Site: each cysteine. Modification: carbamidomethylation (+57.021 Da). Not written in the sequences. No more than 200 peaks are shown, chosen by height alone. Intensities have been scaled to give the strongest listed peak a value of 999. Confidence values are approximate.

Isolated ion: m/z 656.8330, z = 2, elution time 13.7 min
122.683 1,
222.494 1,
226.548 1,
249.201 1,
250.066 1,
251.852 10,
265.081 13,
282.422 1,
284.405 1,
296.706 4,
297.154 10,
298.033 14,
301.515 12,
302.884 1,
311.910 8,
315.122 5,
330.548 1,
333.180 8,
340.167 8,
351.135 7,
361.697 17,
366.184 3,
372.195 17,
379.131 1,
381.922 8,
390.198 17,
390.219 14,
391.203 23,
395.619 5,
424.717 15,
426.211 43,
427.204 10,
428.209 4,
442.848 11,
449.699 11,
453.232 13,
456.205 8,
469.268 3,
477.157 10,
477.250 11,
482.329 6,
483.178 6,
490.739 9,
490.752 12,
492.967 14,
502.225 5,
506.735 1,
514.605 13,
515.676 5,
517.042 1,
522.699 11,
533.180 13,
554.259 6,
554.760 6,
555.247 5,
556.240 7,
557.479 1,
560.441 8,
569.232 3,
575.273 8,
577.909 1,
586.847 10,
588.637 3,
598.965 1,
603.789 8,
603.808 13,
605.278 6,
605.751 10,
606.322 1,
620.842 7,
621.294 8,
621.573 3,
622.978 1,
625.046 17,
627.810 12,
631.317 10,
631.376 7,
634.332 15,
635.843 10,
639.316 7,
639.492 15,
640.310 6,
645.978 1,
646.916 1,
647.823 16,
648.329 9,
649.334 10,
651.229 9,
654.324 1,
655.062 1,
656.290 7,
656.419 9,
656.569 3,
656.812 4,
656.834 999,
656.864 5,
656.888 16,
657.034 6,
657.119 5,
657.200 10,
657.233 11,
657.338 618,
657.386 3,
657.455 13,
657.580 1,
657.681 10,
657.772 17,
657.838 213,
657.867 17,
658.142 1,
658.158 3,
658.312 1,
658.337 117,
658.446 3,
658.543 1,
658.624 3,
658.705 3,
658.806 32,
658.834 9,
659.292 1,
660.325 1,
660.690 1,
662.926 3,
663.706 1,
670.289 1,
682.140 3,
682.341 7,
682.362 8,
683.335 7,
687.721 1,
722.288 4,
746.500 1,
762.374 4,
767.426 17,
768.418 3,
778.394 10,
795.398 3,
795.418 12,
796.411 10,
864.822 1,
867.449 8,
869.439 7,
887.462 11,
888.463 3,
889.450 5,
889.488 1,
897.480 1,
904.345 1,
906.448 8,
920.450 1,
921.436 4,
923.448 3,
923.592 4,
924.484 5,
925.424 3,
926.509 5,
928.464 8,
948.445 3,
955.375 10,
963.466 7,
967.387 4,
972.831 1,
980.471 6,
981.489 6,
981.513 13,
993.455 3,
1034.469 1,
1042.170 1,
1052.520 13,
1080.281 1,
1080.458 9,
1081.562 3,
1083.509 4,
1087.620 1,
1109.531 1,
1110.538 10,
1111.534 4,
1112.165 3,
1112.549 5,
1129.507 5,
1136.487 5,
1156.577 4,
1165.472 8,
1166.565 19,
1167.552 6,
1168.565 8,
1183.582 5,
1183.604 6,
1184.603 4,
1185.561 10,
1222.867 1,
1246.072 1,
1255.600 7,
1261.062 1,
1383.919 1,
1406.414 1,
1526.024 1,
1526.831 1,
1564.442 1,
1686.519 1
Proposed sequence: no confident match
Precursor neutral mass: 1311.651 Da

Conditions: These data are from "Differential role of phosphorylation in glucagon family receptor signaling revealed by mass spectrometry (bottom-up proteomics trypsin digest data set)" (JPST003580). Sample source (organism): Homo sapiens. The sample: strain: FreeStyle 293-F; material: cells; treatment: GIP (1-42); dose: 1 µM; time: 10 min. Digestion protease: trypsin.